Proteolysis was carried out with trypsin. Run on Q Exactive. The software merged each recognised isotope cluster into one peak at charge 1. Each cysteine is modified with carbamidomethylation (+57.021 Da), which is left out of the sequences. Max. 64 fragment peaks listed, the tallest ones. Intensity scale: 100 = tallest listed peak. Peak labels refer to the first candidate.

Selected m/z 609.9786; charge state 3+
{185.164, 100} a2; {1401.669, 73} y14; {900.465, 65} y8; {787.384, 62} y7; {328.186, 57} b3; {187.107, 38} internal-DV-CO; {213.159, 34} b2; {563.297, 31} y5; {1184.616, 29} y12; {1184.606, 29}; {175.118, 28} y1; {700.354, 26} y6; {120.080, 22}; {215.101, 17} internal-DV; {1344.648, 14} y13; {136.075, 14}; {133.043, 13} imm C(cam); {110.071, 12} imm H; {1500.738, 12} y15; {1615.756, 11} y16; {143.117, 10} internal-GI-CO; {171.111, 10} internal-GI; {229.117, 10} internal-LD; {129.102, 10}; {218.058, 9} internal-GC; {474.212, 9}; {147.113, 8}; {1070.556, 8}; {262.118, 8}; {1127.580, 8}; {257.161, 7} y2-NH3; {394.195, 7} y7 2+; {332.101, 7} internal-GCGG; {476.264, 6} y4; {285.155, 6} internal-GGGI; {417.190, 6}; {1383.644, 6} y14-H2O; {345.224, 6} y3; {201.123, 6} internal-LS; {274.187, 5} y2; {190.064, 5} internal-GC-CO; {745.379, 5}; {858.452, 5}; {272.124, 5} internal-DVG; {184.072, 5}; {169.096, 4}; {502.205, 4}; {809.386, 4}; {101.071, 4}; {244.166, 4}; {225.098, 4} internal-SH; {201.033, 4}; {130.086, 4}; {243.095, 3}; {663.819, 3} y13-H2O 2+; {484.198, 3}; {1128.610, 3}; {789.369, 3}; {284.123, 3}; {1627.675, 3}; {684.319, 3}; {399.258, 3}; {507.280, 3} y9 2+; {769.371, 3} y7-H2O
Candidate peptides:
#1 VLDVGCGGGILSHSMAVR (very high, 99%)
Modifications: only the fixed ones
Formula: C76H130N24O24S2
Calculated mass: 1826.9131 Da
Share of listed intensity explained: 80%
Bonds covered: 14 of 17
Measured neutral mass: 1826.914 Da
Order taken from the database: V1-L2